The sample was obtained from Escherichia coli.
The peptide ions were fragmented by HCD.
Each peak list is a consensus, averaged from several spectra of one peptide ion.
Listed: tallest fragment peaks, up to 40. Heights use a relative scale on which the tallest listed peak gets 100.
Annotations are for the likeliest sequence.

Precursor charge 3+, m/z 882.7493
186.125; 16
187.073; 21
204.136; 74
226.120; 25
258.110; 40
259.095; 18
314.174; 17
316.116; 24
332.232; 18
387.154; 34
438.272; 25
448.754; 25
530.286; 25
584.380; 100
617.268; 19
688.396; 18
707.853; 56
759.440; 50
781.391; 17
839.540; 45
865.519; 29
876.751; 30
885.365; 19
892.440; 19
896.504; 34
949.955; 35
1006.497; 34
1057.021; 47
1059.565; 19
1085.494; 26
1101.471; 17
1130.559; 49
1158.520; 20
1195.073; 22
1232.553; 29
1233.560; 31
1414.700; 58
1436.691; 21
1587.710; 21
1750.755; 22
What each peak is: 204.136: y2+ +GK, 332.232: y3+ +K, 688.396: y6+ +ENL, 759.440: y7+ +A, 896.504: y8+ +H, 448.754: y8++, 1059.565: y9+ +Y, 530.286: y9++, 1414.700: y12+ +PEE, 707.853: y12++, 781.391: y13++ +F, 949.955: y16++ +D[+21.9819]VT, 1006.497: y17++ +I, 1057.021: y18++ +T, 1130.559: y19++ +F, 1195.073: y20++ +E, 258.110: b3+ +AGE, 387.154: b4+ +E, 885.365: b8+, 1085.494: b10+ +VT, 1232.553: b11+ +F, 1750.755: b15+, 1101.471: b19++, 186.125: y2-H2O+, 876.751: precursor-H2O+++, 187.073: internal GE, 259.095: internal EE, 316.116: internal GEE, 1233.560: b11+ M+1
Peptide call: AGEEFTIDVTFPEEYHAENLKGK with a sodium ion in place of a proton (+21.982 Da); the site is not settled (99%)
Protein: Trigger factor (tig, P0A850) | Species: Escherichia coli